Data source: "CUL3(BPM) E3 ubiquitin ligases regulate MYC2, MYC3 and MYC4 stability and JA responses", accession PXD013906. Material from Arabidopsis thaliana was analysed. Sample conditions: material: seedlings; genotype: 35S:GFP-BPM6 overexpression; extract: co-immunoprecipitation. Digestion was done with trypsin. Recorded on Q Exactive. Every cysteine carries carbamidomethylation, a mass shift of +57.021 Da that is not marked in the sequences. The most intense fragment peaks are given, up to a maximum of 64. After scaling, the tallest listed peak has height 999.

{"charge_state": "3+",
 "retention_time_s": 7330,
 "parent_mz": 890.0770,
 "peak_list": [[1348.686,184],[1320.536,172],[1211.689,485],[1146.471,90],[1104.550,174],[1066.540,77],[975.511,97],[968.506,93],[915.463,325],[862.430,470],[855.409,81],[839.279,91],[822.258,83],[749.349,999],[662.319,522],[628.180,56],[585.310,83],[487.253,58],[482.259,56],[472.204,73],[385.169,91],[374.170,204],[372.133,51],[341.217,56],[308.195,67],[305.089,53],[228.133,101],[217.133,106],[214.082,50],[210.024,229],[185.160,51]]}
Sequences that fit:
1) GCSYCPNPPLSSPFELLSPSEAMK (90%)
PTMs: only the fixed ones
Theoretical neutral mass: 2667.2019 Da
Precursor mass error: +2.7 ppm
Share of listed intensity explained: 72%
Stretches of unproven order: G1-S3, Y4-C5, P6-N7, P8-L10, P13-F14, P19-K24
Assigned peaks: 305.089 b3+, 308.195 int. PPL, 372.133 int. CPN, 374.170 int. PFE, 385.169 int. PSEA, 482.259 int. PPLSS, 487.253 int. PFEL, 628.180 b5+, 662.319 y6+, 749.349 y7+, 822.258 b7-NH3+, 839.279 b7+, 862.430 y8+, 915.463 y17++, 975.511 y9+, 1104.550 y10+, 1146.471 b10+, 1320.536 b12+, 1348.686 y12+